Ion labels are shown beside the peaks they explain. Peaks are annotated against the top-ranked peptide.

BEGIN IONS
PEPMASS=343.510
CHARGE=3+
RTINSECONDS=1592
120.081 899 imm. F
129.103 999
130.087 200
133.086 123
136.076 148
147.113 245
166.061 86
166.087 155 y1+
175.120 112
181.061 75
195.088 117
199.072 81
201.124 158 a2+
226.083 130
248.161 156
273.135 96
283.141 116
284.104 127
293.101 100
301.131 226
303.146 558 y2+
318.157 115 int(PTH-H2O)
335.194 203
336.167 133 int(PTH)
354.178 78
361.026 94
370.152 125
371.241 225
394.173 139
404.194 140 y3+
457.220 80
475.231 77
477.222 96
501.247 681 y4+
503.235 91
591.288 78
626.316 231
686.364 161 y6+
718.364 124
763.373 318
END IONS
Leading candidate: VENGKPTHF
P(correct): 99%
Formula: C46H69N13O14
Explained intensity: 37%
Precursor neutral mass: 1027.508 Da
Residues whose order the peaks leave open: V1-N3, G4-K5

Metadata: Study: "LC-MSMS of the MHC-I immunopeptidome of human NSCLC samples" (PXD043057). The sample analysed here came from Homo sapiens. Conditions of this sample: material: lung tumor tissue; clinical group: non-small cell lung carcinoma; extract: MHC class I immunoprecipitation (W6/32), eluted peptides. The peptides were not produced by a protease digestion step. MS instrument: orbitrap.